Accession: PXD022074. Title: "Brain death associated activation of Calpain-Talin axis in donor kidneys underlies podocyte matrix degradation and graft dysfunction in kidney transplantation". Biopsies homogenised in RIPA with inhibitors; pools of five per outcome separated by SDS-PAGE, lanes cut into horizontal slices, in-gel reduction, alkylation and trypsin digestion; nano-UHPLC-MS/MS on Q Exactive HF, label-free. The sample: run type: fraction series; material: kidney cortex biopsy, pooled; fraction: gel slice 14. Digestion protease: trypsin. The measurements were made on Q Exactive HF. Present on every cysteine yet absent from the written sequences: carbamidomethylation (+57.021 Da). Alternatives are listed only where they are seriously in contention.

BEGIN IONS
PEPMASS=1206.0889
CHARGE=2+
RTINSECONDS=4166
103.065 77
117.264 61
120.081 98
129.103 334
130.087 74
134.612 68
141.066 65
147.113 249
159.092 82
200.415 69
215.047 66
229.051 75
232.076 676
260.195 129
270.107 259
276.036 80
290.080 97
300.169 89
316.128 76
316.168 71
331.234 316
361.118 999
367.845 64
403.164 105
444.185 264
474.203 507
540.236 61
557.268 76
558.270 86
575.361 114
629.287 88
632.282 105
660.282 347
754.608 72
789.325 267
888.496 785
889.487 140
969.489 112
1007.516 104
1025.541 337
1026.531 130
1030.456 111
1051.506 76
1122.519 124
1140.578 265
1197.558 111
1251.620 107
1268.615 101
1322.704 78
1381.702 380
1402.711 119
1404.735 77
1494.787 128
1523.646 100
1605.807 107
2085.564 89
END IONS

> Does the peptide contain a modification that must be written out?
No, there is none to report.

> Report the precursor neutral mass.
2410.163 Da [(m/z − 1.00728) × 2].

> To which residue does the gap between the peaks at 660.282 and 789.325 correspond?
Gap: 129.043 | Match: glutamate (E) | Residue mass: 129.043

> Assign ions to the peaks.
147.113 -> y1+ +K, 260.195 -> y2+ +L, 331.234 -> y3+ +A, 575.361 -> y5+ +ML, 888.496 -> y8+ +PTD, 1025.541 -> y9+ +H, 1140.578 -> y10+ +D, 1268.615 -> y11+ +Q, 1381.702 -> y12+ +L, 1494.787 -> y13+ +I, 969.489 -> y16++ +WEQ, 232.076 -> b2+ +AC, 361.118 -> b3+ +E, 474.203 -> b4+ +L, 660.282 -> b5+ +W, 789.325 -> b6+ +E, 1030.456 -> b8+ +QI, 129.103 -> y1-H2O+, 130.087 -> y1-NH3+, 1007.516 -> y9-H2O+, 1251.620 -> y11-NH3+, 1605.807 -> y14-NH3+, 632.282 -> a5+, 1197.558 -> parent-NH3++, 290.080 -> internal CE, 300.169 -> internal LW, 316.128 -> internal WE, 316.168 -> internal MLA, 403.164 -> internal CEL, 444.185 -> internal WEQ, 557.268 -> internal LWEQ, 159.092 -> immonium W

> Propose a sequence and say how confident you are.
ACELWEQILQDHPTDMLALK, probability 99%